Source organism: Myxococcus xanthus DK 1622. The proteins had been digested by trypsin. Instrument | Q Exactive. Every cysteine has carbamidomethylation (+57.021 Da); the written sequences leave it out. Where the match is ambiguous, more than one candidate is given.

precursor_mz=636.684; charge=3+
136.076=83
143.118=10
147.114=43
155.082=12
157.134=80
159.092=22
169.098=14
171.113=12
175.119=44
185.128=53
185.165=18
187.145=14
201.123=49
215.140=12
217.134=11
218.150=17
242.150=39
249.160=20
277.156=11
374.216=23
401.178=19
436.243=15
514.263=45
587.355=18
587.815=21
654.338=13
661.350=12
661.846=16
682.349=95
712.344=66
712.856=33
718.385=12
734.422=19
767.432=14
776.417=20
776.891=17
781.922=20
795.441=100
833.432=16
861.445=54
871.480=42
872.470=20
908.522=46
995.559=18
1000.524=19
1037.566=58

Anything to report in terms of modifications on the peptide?
None to report.

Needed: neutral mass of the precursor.
The neutral mass is 1907.030 Da, from (m/z − 1.00728) × 3.

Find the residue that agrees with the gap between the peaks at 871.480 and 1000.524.
The residue matching the gap of 129.044 is glutamate (E), residue mass 129.043.

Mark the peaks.
147.114 y1
218.150 y2
587.355 y5
734.422 y6
871.480 y7
436.243 y7++
1000.524 y8
401.178 b3
514.263 b4
682.349 b6
795.441 b7
908.522 b8
1037.566 b9
587.815 b10++
661.350 b11++
781.922 b13++
201.123 y2-NH3
872.470 b15-H2O++
157.134 int(AL-CO)
169.098 int(PA)
185.128 int(AL)
242.150 int(LQ)
661.846 b11++ isotope

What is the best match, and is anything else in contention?
REDIPALIEHFLQQAK
How sure: secure

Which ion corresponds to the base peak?
The ion b7 gives the peak at m/z 795.441; it corresponds to the first 7 residues (REDIPAL), charge 1+.

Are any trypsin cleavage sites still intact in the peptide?
The peptide has 1, after R1.